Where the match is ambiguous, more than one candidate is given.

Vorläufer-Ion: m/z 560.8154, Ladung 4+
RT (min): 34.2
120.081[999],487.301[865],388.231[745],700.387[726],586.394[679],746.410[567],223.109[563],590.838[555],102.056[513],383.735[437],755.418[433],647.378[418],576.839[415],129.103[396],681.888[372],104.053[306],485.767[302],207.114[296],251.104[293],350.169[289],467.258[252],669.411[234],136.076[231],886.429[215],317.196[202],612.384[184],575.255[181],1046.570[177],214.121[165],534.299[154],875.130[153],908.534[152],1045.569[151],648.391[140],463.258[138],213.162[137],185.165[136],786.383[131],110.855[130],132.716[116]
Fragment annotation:
- y3, 317.196
- y4, 388.231
- y5, 487.301
- b2, 214.121
- b9 2+, 485.767
- b10 2+, 534.299
- b11 2+, 590.838
- b12 2+, 647.378
- b14 2+, 755.418
- b13-H2O 2+, 681.888
- b14-H2O 2+, 746.410
- imm. E, 102.056
- imm. M, 104.053
Peptide: VNIVVHGHNPLLSEMIVAAAR
Estimated confidence: high
Alternative assignments: nothing close
Modifications: none; Molecular formula: C99H166N30O27S; Precursor error: +2.9 ppm; Intensity explained: 41%; Bond coverage: 9 of 20; Stretches of unproven order: V1-N2, I3-N9, S13-E14, M15-I16, A19-R21

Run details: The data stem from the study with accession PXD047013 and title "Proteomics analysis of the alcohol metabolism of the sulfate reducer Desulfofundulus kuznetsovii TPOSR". The material is from Desulfofundulus sp. TPOSR. Cleaved with trypsin. MS2 spectra: HCD, acquired on Orbitrap Exploris 480.